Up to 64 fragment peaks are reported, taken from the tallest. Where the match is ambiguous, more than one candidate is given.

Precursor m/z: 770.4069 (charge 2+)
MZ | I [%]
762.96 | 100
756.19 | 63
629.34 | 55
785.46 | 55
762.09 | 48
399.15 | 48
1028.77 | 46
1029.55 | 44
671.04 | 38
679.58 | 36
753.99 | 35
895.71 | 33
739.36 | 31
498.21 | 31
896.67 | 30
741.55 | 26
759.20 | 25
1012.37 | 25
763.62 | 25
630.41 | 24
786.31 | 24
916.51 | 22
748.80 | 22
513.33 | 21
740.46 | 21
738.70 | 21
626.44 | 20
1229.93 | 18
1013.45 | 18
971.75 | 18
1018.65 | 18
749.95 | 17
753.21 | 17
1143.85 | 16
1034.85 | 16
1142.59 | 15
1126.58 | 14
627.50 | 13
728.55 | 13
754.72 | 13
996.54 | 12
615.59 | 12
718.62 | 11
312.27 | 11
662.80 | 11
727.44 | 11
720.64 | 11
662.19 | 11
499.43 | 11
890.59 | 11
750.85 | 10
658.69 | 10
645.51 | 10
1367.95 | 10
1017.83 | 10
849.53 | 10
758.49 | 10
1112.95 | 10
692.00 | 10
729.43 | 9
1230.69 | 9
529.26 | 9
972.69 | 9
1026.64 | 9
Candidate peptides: none found
Measured neutral mass: 1538.799 Da

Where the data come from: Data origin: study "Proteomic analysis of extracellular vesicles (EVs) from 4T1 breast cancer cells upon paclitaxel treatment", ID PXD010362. The sample was sourced from Mus musculus. Recorded for this sample: strain: 4T1; material: extracellular vesicles; treatment: paclitaxel; time: 72 h; medium: EV-depleted medium with 5% FBS. Instrument for these spectra: LTQ Orbitrap Elite. Fragment masses are of low resolution, good to about 0.5 m/z.